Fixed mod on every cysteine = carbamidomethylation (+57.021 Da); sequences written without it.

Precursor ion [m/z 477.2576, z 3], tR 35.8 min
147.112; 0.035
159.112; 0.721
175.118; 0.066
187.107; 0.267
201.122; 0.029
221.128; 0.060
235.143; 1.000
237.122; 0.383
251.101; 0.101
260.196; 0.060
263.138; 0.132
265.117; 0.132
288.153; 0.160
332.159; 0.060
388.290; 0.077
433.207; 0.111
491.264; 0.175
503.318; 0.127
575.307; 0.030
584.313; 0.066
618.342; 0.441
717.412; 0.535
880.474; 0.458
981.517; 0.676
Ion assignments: y1+ +K (147.112), y2+ +L (260.196), y3+ +K (388.290), y4+ +D (503.318), y5+ +D (618.342), y6+ +V (717.412), y7+ +Y (880.474), y8+ +T (981.517), y8++ (491.264), y10++ +SV (584.313), b2+ +VY (263.138), y10-H2O++ (575.307), b3-H2O+ (332.159), a2+ (235.143), int. SV-CO (159.112), int. SV (187.107), int. VT (201.122), int. TY-CO (237.122), int. YS (251.101), int. TY (265.117), int. SVT (288.153)
Candidate peptides:
  VYSVTYVDDKLK (prob. 0.99)
Mods: none
Monoisotopic mass: 1428.7500 Da
Error: +0.6 ppm
Matched intensity: 96%
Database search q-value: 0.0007
Neutral mass: 1428.751 Da

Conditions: Sample details: organism: Homo sapiens; material: dental calculus (archaeological); extract: SP3 protein extraction, trypsin digest. The protease here was trypsin. Acquisition instrument: Q Exactive.